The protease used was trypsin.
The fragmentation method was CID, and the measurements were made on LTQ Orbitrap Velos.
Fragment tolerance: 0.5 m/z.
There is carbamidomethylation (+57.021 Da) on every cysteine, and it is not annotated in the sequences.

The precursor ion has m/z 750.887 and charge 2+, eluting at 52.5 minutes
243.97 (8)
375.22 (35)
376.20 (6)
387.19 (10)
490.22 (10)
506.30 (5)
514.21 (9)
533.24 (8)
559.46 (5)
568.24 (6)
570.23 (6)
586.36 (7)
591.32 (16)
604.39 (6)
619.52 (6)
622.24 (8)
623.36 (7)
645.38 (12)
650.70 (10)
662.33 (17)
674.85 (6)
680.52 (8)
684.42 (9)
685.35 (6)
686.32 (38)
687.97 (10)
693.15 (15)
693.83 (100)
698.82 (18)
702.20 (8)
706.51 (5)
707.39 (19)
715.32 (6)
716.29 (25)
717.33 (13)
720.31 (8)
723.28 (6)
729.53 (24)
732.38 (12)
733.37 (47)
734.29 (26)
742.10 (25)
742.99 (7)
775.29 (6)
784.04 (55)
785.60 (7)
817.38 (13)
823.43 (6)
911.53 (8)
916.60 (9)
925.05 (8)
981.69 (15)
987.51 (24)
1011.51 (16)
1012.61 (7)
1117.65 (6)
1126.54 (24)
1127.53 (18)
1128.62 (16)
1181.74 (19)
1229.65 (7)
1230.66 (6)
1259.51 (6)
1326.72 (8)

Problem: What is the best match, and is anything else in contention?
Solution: DRIEAVTPEDVTR (near certain)

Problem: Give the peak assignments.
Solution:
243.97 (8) unassigned
375.22 (35) y3
376.20 (6) y3+i
387.19 (10) unassigned
490.22 (10) y4
506.30 (5) b9²⁺
514.21 (9) b4
533.24 (8) unassigned
559.46 (5) unassigned
568.24 (6) b5-NH3
570.23 (6) unassigned
586.36 (7) unassigned
591.32 (16) unassigned
604.39 (6) unassigned
619.52 (6) unassigned
622.24 (8) unassigned
623.36 (7) unassigned
645.38 (12) unassigned
650.70 (10) unassigned
662.33 (17) unassigned
674.85 (6) unassigned
680.52 (8) unassigned
684.42 (9) b6
685.35 (6) unassigned
686.32 (38) unassigned
687.97 (10) unassigned
693.15 (15) unassigned
693.83 (100) y12²⁺
698.82 (18) unassigned
702.20 (8) unassigned
706.51 (5) unassigned
707.39 (19) unassigned
715.32 (6) unassigned
716.29 (25) y6
717.33 (13) y6+i
720.31 (8) unassigned
723.28 (6) unassigned
729.53 (24) unassigned
732.38 (12) unassigned
733.37 (47) unassigned
734.29 (26) unassigned
742.10 (25) precursor-H2O²⁺
742.99 (7) unassigned
775.29 (6) unassigned
784.04 (55) unassigned
785.60 (7) b7
817.38 (13) y7
823.43 (6) unassigned
911.53 (8) unassigned
916.60 (9) y8
925.05 (8) unassigned
981.69 (15) unassigned
987.51 (24) y9
1011.51 (16) b9
1012.61 (7) b9+i
1117.65 (6) unassigned
1126.54 (24) b10
1127.53 (18) b10+i
1128.62 (16) unassigned
1181.74 (19) unassigned
1229.65 (7) y11
1230.66 (6) y11+i
1259.51 (6) unassigned
1326.72 (8) b12

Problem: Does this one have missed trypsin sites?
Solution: 1 left uncut: after R2.